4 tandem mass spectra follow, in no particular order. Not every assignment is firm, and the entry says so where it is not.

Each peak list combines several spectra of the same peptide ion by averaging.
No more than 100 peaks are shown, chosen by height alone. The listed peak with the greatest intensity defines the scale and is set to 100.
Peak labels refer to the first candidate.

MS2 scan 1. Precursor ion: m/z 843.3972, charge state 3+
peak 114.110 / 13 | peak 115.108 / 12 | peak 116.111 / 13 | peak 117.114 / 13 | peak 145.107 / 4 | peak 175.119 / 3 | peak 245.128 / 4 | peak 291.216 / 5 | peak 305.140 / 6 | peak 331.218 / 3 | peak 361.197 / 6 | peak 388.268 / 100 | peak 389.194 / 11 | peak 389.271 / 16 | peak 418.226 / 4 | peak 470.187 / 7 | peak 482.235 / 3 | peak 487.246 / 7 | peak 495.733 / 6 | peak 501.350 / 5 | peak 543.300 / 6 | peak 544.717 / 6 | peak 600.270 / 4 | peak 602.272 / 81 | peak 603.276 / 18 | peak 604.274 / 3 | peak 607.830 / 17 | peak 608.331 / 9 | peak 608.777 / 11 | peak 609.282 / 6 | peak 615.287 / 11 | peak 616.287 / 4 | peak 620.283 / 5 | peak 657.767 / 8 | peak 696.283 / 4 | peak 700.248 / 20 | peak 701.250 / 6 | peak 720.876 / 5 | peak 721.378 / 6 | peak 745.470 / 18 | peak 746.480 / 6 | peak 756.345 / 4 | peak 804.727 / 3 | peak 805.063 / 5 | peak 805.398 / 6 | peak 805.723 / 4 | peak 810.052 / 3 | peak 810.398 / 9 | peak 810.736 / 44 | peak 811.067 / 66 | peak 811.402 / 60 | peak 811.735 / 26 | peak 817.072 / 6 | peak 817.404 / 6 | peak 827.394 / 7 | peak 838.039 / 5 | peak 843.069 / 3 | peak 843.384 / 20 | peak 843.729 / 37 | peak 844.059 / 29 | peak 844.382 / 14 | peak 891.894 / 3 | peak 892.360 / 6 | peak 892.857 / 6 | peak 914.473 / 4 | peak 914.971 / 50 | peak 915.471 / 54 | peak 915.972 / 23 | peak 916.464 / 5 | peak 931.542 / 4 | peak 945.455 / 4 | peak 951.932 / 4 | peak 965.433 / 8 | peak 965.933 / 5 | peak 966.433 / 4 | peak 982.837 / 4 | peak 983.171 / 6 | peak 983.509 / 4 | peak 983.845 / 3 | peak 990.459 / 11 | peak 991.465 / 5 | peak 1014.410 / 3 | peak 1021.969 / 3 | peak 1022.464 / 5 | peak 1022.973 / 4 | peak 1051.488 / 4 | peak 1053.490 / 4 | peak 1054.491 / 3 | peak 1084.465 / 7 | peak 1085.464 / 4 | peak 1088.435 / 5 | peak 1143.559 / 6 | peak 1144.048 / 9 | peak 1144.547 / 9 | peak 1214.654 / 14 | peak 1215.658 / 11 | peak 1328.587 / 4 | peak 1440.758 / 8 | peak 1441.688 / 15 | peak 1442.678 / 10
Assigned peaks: 114.11 tag reporter | 115.11 tag reporter | 116.11 tag reporter | 117.11 tag reporter | 145.11 cleaved tag | 245.13 PF internal | 291.22 y1 | 305.14 b1 | 388.27 y2 | 389.19 PGPH internal | 389.27 y2 M+1 | 418.23 b2 | 470.19 PGEGE internal | 487.25 b3-H3PO4 | 495.73 b8-H3PO4 2+ | 501.35 y3 | 544.72 b8 2+ | 602.27 b4-H3PO4 | 603.28 b4-H3PO4 M+1 | 604.27 b4-H3PO4 M+2 | 607.83 y10 2+ | 608.33 y10 2+ M+1 | 608.78 b10-H3PO4 2+ | 609.28 b10-H3PO4 2+ M+1 | 615.29 PGPHPE internal | 616.29 PGPHPE internal M+1 | 657.77 b10 2+ | 700.25 b4 | 701.25 b4 M+1 | 720.88 y12 2+ | 721.38 y12 2+ M+1 | 745.47 y5 | 746.48 y5 M+1 | 756.35 b6-H3PO4 | 810.74 parent-H3PO4 3+ | 811.07 parent-H3PO4 3+ M+1 | 811.40 parent-H3PO4 3+ M+2 | 811.74 parent-H3PO4 3+ M+3 | 891.89 b16-H3PO4 2+ | 892.36 b15 2+ | 892.86 b15 2+ M+1 | 914.97 y16 2+ | 915.47 y16 2+ M+1 | 915.97 y16 2+ M+2 | 916.46 y16 2+ M+3 | 931.54 y7 | 965.43 b17-H3PO4 2+ | 965.93 b17-H3PO4 2+ M+1 | 966.43 b17-H3PO4 2+ M+2 | 990.46 b8-H3PO4 | 991.47 b8-H3PO4 M+1 | 1014.41 b17 2+ | 1021.97 b18-H3PO4 2+ | 1022.46 b18-H3PO4 2+ M+1 | 1022.97 b18-H3PO4 2+ M+2 | 1088.44 b8 | 1214.65 y10 | 1215.66 y10 M+1 | 1440.76 y12
Top hit: [+144.1021]-C[+57.0215]LS[+79.9663]DPGPHPEPGEGEPFIPK[+144.1021] (prob. 99%)
Chemical formula: C104[13C]6H167N26[15N]2O36PS; Source protein: Sodium/hydrogen exchanger 1 (Slc9a1, Q61165); Organism: Mus musculus; Order not fixed by the main ion series: S3-D4, P5-H8, P9-E10, P11-E13, G14-E15, P16-F17

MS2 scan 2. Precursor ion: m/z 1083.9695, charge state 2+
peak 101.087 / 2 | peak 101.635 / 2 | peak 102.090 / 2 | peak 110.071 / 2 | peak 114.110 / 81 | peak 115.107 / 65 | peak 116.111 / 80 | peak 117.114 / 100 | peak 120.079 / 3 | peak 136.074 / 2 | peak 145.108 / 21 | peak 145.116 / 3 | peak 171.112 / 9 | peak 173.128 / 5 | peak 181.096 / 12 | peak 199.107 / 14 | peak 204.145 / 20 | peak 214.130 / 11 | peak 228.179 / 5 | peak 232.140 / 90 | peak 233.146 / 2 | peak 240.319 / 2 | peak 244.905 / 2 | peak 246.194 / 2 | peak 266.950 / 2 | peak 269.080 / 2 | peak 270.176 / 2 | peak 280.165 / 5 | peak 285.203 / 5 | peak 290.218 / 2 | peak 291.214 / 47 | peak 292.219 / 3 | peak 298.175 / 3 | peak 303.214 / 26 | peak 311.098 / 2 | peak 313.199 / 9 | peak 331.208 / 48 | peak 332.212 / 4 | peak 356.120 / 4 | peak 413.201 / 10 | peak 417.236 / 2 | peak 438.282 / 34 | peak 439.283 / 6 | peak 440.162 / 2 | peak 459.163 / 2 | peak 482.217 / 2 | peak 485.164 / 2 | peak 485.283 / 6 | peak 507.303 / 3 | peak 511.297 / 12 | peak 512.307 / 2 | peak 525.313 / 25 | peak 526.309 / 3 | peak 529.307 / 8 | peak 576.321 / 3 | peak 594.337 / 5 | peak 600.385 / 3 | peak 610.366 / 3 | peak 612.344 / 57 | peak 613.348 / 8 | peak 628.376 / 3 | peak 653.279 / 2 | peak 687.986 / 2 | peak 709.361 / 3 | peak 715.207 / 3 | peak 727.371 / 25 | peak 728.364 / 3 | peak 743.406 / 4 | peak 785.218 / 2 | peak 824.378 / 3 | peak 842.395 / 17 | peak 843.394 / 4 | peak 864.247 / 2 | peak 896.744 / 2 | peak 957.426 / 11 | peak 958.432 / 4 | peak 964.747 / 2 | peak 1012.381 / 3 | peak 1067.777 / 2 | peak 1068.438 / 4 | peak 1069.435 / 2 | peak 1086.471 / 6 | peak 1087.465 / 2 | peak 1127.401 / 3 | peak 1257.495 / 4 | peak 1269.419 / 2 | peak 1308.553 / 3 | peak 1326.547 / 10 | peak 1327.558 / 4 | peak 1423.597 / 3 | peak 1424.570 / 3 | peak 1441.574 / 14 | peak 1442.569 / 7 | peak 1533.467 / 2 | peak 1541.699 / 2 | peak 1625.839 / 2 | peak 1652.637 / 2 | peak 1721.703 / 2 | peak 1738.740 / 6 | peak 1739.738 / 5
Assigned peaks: 114.11 tag reporter | 115.11 tag reporter | 116.11 tag reporter | 117.11 tag reporter | 120.08 immonium F | 145.11 cleaved tag | 171.11 PT-CO internal | 181.10 PT-H2O internal | 199.11 PT internal | 204.15 a1 | 232.14 b1 | 233.15 b1 M+1 | 280.17 VPT-H2O internal | 291.21 y1 | 292.22 y1 M+1 | 298.18 VPT internal | 303.21 a2 | 313.20 b2-H2O | 331.21 b2 | 332.21 b2 M+1 | 413.20 PTVD internal | 438.28 y2 | 439.28 y2 M+1 | 507.30 y3-H2O | 511.30 b4-H2O | 512.31 b4-H2O M+1 | 525.31 y3 | 526.31 y3 M+1 | 529.31 b4 | 594.34 y4-H2O | 600.39 a5 | 610.37 b5-H2O | 612.34 y4 | 613.35 y4 M+1 | 628.38 b5 | 709.36 y5-H2O | 727.37 y5 | 728.36 y5 M+1 | 743.41 b6 | 842.40 y6 | 843.39 y6 M+1 | 957.43 y7 | 958.43 y7 M+1 | 1086.47 y8 | 1087.47 y8 M+1 | 1326.55 y11-H3PO4 | 1327.56 y11-H3PO4 M+1 | 1441.57 y12-H3PO4 | 1442.57 y12-H3PO4 M+1 | 1738.74 y15-H3PO4 | 1739.74 y15-H3PO4 M+1
Top hit: [+144.1021]-SVPTVDS[+79.9663]GNEDDDSSFK[+144.1021] (prob. 99%)
Chemical formula: C81[13C]6H136N21[15N]2O39P; Source protein: Eukaryotic translation initiation factor 5B (Eif5b, Q05D44); Organism: Mus musculus; Order not fixed by the main ion series: P3-T4, S7-N9

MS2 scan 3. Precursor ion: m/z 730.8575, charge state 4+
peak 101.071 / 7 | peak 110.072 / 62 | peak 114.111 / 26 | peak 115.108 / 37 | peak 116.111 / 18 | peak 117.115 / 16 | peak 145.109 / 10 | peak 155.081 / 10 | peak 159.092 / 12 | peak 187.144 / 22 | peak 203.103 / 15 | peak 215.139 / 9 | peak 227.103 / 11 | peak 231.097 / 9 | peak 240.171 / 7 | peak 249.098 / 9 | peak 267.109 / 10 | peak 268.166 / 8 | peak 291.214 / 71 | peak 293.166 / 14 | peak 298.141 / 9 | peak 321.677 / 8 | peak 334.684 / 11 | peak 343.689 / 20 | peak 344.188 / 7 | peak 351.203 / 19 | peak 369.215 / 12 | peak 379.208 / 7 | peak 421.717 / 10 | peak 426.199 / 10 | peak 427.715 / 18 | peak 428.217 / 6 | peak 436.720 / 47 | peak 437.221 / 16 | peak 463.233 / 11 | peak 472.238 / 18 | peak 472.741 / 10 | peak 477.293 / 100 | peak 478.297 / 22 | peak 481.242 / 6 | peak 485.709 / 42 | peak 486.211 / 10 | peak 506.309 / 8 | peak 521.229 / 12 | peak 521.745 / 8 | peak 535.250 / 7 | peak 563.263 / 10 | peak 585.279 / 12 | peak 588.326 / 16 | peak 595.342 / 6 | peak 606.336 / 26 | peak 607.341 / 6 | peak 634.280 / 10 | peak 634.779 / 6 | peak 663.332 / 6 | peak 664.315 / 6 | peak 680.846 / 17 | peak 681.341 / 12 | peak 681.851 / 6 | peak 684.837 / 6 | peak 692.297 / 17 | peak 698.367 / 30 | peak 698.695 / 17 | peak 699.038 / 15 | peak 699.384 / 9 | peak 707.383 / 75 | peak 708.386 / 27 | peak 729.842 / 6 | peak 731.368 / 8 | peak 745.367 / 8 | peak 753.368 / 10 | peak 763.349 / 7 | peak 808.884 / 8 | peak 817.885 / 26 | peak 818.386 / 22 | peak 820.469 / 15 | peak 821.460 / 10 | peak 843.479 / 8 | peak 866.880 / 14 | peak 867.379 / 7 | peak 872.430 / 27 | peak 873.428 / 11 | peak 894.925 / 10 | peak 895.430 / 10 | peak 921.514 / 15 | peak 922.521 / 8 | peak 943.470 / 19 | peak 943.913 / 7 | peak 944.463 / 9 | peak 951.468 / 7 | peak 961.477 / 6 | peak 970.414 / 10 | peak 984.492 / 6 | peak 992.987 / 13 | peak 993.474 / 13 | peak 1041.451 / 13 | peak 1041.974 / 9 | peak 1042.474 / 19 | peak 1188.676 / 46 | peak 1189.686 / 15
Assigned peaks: 101.07 immonium Q | 110.07 immonium H | 114.11 tag reporter | 115.11 tag reporter | 116.11 tag reporter | 117.12 tag reporter | 145.11 cleaved tag | 155.08 PG internal | 159.09 immonium W | 203.10 TE-CO internal | 215.14 b2 2+ | 227.10 PE internal | 231.10 TE internal | 249.10 HE-H2O internal | 267.11 HE internal | 268.17 PGI internal | 291.21 y1 | 293.17 b4-H3PO4 2+ | 298.14 APE internal | 343.69 b5-H3PO4 2+ | 344.19 ITE internal | 369.22 PGIT internal | 379.21 b6-H3PO4 2+ | 426.20 PEAQ internal | 436.72 b7-H3PO4 2+ | 437.22 b7-H3PO4 2+ M+1 | 472.24 b8-H3PO4 2+ | 472.74 b8-H3PO4 2+ M+1 | 477.29 y2 | 478.30 y2 M+1 | 485.71 b7 2+ | 486.21 b7 2+ M+1 | 521.23 b8 2+ | 563.26 PEAQH internal | 585.28 b10-H3PO4 2+ | 588.33 y3-H2O | 606.34 y3 | 607.34 y3 M+1 | 634.28 b10 2+ | 634.78 b10 2+ M+1 | 684.84 b12-H3PO4 2+ | 692.30 PEAQHE internal | 707.38 y4 | 708.39 y4 M+1 | 753.37 b13-H3PO4 2+ | 817.89 b14-H3PO4 2+ | 818.39 b14-H3PO4 2+ M+1 | 820.47 y5 | 821.46 y5 M+1 | 866.88 b14 2+ | 867.38 b14 2+ M+1 | 872.43 b7-H3PO4 | 873.43 b7-H3PO4 M+1 | 894.93 b16-H3PO4 2+ | 895.43 b16-H3PO4 2+ M+1 | 921.51 y6 | 922.52 y6 M+1 | 943.47 b8-H3PO4 | 943.91 b16 2+ | 944.46 b8-H3PO4 M+1 | 951.47 b17-H3PO4 2+ | 970.41 b7 | 1041.45 b8 | 1041.97 b18-H2O 2+ | 1042.47 b18-NH3 2+ | 1188.68 y9 | 1189.69 y9 M+1
Top hit: [+144.1021]-RQSS[+79.9663]TADAPEAQHEPGITITEWK[+144.1021] (prob. 65%) / [+144.1021]-RQS[+79.9663]STADAPEAQHEPGITITEWK[+144.1021] (prob. 25%) / [+144.1021]-RQSST[+79.9663]ADAPEAQHEPGITITEWK[+144.1021] (prob. 5%)
The fragments leave the site open.
Source protein: Phosphorylase b kinase regulatory subunit beta (Phkb, Q7TSH2); Organism: Mus musculus

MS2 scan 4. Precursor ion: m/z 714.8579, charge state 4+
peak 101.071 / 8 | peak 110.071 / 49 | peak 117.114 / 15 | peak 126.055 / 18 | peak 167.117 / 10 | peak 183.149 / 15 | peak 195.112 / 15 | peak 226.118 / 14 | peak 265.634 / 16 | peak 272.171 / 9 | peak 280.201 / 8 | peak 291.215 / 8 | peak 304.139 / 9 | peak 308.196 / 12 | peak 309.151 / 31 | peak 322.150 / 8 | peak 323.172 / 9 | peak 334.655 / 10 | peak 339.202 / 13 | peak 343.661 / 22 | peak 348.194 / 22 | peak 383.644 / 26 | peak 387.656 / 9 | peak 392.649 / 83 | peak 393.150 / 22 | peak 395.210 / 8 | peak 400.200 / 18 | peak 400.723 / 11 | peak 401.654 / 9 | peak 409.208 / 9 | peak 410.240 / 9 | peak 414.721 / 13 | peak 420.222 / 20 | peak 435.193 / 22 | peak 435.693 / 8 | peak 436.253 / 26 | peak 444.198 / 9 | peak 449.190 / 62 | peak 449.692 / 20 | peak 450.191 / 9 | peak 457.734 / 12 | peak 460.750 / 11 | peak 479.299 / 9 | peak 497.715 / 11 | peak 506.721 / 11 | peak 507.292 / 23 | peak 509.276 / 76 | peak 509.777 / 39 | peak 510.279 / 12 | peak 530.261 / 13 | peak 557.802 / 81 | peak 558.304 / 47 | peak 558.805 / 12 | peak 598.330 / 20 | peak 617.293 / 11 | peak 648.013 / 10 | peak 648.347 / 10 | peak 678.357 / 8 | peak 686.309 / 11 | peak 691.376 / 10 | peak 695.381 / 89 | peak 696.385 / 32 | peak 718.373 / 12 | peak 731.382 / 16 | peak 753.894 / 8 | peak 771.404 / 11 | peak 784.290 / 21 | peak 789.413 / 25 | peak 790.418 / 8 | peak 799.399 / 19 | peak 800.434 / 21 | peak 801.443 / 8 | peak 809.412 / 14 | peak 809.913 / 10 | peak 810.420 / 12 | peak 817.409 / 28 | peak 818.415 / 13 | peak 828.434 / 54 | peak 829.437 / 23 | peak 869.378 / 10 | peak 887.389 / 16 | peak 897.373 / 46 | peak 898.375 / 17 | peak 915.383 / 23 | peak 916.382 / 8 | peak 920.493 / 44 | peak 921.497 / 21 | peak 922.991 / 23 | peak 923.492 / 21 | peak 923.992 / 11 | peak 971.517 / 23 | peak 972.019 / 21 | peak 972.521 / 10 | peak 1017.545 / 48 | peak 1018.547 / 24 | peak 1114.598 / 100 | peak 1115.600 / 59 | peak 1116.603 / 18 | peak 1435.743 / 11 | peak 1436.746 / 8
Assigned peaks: 101.07 immonium Q | 110.07 immonium H | 117.11 tag reporter | 167.12 PP-CO internal | 195.11 PP internal | 226.12 PQ internal | 265.63 b3-H3PO4 2+ | 272.17 y2 | 304.14 PSH-H2O internal | 308.20 LPP internal | 309.15 b4-H3PO4 2+ | 322.15 PSH internal | 323.17 PPQ internal | 339.20 PIQ internal | 348.19 y6 2+ | 392.65 b5-H2O 2+ | 393.15 b5-H2O 2+ M+1 | 401.65 b5 2+ | 409.21 b6-H3PO4 2+ | 410.24 PIQA internal | 420.22 PPPQ internal | 436.25 PPIQ internal | 449.19 b6-H2O 2+ | 449.69 b6-H2O 2+ M+1 | 450.19 b6-H2O 2+ M+2 | 457.73 b7-H3PO4 2+ | 460.75 y8 2+ | 497.72 b7-H2O 2+ | 506.72 b7 2+ | 507.29 PPIQA internal | 509.28 y9 2+ | 509.78 y9 2+ M+1 | 510.28 y9 2+ M+2 | 530.26 b3-H3PO4 | 557.80 y10 2+ | 558.30 y10 2+ M+1 | 558.81 y10 2+ M+2 | 598.33 y5 | 617.29 b4-H3PO4 | 648.01 y18 3+ | 648.35 y18 3+ M+1 | 678.36 y6-NH3 | 695.38 y6 | 696.39 y6 M+1 | 718.37 y13 2+ | 753.89 y14 2+ | 784.29 b5-H2O | 799.40 y22 3+ | 809.41 y15-NH3 2+ | 809.91 y15-NH3 2+ M+1 | 810.42 y15-NH3 2+ M+2 | 817.41 b6-H3PO4 | 818.42 b6-H3PO4 M+1 | 887.39 a6 | 897.37 b6-H2O | 898.38 b6-H2O M+1 | 915.38 b6 | 916.38 b6 M+1 | 920.49 y8 | 921.50 y8 M+1 | 922.99 y17 2+ | 923.49 y17 2+ M+1 | 923.99 y17 2+ M+2 | 971.52 y18 2+ | 972.02 y18 2+ M+1 | 972.52 y18 2+ M+2 | 1017.55 y9 | 1018.55 y9 M+1 | 1114.60 y10 | 1115.60 y10 M+1 | 1116.60 y10 M+2 | 1435.74 y13 | 1436.75 y13 M+1
Top hit: [+144.1021]-RC[+57.0215]S[+79.9663]SSLPPIQAPSHPPPQPPTQPR (prob. 95%)
Chemical formula: C118[13C]3H195N37[15N]O38PS; Source protein: Rho GTPase-activating protein 17 (Arhgap17, Q3UIA2); Organism: Mus musculus; Order not fixed by the main ion series: R1-C2, S3-S5, P8-Q10, P12-H14, P17-Q18, P20-Q22, P23-R24

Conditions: Derived from Mus musculus. How were the ions fragmented? By HCD.